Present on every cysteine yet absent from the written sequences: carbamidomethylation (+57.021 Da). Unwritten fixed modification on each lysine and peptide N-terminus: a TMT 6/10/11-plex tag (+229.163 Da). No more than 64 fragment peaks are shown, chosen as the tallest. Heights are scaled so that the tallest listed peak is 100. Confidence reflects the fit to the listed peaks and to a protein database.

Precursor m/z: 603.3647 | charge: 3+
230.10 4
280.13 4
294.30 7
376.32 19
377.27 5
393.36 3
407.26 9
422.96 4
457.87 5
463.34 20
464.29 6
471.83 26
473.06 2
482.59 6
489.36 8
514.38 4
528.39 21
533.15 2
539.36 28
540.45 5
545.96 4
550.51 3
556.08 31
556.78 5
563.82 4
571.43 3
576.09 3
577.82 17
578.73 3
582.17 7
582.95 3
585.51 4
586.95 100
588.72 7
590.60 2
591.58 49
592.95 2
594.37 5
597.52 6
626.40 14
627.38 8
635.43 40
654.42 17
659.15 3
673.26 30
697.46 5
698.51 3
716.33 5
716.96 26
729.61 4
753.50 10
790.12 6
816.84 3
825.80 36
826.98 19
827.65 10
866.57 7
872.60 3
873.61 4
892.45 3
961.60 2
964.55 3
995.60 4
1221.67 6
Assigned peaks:
- 294.30: b1++
- 376.32: y1+
- 407.26: b3++
- 471.83: b4++
- 489.36: y6-H2O++
- 528.39: b5++
- 539.36: y2+
- 540.45: y2+ isotope
- 577.82: b6++
- 626.40: b7-H2O++
- 635.43: b7++
- 654.42: y3+
- 716.96: b8++
- 753.50: y4+
- 866.57: y5+
- 995.60: y6+
- 1221.67: y8+
Match: KPEELVDYK - 99%
Modified residues: only the fixed ones
Molecular formula: C75[13C]12H141N14[15N]3O23
Theoretical neutral mass: 1807.0700 Da
Precursor mass error: +1.3 ppm
Intensity explained: 37%
Order not fixed by the main ion series: P2-E3

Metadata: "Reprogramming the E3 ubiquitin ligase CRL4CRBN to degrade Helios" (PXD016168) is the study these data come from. The sample under study is from Homo sapiens. Recorded for this sample: run type: fraction series; strain: Jurkat; material: cells; health: T-cell acute lymphoblastic leukemia cell line; time: 4 hours; tmt channels: vehicle (DMSO) x3, ALV1 1 µM, ALV2 1 µM; fraction: 8. Digested with trypsin. Acquired on Orbitrap Fusion Lumos with CID. Low-resolution MS/MS; allow 0.5 m/z on fragment masses.